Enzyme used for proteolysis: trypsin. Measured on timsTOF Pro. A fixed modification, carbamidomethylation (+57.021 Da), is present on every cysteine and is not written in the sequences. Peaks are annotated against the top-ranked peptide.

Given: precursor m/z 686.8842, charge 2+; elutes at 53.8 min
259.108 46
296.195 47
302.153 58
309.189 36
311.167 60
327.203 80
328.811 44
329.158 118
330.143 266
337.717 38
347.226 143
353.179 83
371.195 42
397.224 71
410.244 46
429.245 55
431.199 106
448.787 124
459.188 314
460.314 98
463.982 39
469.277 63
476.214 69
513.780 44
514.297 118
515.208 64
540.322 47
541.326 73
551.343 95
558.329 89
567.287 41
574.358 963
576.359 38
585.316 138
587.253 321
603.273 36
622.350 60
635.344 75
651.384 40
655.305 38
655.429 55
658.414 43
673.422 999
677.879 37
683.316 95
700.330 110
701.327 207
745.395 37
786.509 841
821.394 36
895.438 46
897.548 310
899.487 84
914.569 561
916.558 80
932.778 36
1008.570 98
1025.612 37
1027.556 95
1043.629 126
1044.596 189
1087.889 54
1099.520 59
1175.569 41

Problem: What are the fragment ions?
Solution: b2 at 259.108, a3 at 302.153, int. LVN at 327.203, b3 at 330.143, y3 at 347.226, int. EQL at 371.195, y8-18^2+ at 448.787, b4 at 459.188, y4 at 460.314, int. FAEQ at 476.214, y5 at 574.358, b5 at 587.253, y11-18^2+ at 622.350, y6 at 673.422, precursor-18^2+ at 677.879, b6 at 700.330, y7 at 786.509, b8-18 at 895.438, y8-17 at 897.548, y8 at 914.569, y9-18 at 1025.612

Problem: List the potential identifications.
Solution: [Gln->pyro-Glu]-QFAEQLVNLTVK
Assignment confidence: 90%

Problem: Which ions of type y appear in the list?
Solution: y3, y4, y5, y6, y7 and y8.

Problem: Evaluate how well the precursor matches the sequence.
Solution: Calc. m/z 686.8772, error +10.2 ppm.